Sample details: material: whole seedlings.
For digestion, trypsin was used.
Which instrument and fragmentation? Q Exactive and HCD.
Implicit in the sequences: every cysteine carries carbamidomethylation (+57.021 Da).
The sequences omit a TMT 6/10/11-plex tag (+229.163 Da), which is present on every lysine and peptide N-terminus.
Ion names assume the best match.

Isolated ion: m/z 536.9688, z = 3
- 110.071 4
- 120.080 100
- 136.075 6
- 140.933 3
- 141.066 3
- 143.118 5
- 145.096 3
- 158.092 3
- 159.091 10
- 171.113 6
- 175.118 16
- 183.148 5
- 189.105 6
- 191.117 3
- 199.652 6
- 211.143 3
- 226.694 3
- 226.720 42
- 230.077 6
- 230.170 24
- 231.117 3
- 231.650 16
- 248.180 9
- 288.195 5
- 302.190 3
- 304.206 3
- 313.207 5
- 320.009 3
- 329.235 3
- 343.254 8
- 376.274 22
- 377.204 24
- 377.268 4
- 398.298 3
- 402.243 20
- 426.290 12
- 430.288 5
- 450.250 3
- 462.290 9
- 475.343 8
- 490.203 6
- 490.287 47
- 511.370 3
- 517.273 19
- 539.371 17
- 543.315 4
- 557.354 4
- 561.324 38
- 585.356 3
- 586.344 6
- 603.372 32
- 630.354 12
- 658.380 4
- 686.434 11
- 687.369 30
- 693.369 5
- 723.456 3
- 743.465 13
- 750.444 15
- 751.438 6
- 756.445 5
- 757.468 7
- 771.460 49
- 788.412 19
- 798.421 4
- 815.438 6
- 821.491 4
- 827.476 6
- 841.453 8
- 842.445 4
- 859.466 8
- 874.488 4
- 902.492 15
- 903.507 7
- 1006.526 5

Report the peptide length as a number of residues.
Its length is 12 residues.

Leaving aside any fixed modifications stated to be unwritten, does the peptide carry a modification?
Yes, this peptide carries oxidation on M1.

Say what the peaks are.
175.118 -> y1; 402.243 -> y3; 517.273 -> y4; 630.354 -> y5; 687.369 -> y6; 788.412 -> y7; 859.466 -> y8; 1006.526 -> y9; 377.204 -> b1; 490.287 -> b2; 603.372 -> b3; 750.444 -> b4; 821.491 -> b5; 158.092 -> y1-NH3; 841.453 -> y8-H2O; 842.445 -> y8-NH3; 426.290 -> b2-CH4SO; 539.371 -> b3-CH4SO; 585.356 -> b3-H2O; 686.434 -> b4-CH4SO; 757.468 -> b5-CH4SO; 462.290 -> a2; 143.118 -> GL-CO internal; 171.113 -> GL internal; 230.077 -> DN internal; 120.080 -> immonium F; 230.170 -> intact tag; 751.438 -> b4 iso1

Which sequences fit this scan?
M(ox)ILFATGLDNIR (99%)

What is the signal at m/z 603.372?
m/z 603.372 is assigned as b3, that is, the first 3 residues (MIL), charge 1+.

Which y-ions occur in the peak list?
y1, y3, y4, y5, y6, y7, y8 and y9.

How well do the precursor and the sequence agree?
The deviation from the calculated m/z of 536.9709 is -3.9 ppm.